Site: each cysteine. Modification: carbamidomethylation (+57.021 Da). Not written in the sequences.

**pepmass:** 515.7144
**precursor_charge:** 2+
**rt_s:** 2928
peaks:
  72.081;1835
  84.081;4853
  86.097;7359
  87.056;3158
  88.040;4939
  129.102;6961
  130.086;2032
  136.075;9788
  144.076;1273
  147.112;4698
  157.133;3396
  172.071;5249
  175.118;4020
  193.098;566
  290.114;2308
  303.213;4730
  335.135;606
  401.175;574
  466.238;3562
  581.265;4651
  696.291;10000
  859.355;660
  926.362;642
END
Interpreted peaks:
175.12	y1
466.24	y3
581.27	y4
696.29	y5
859.36	y6
172.07	b2
335.14	b3
87.06	a1
144.08	a2
88.04	imm(D)
136.08	imm(Y)
Best hit: NGYDDYQR (confidence 99%)
Modified residues: none; Chemical formula: C43H59N13O17; Monoisotopic mass: 1029.4152 Da; Matched intensity: 55%; Backbone bonds with an ion: 5 of 7; Protein match: Type III pantothenate kinase (coaX, Q88QQ0); Residues: 91-98; Species: Pseudomonas putida; Neutral mass: 1029.414 Da

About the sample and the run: The origin of the sample is Pseudomonas putida KT2440. Recorded for this sample: strain: PaW85 (KT2440 isogenic); material: whole cells; genotype: wild type; medium: M9 glucose + casamino acids; time: mid-log phase. Protein cleavage by trypsin. Mass spectrometer: LTQ Orbitrap XL.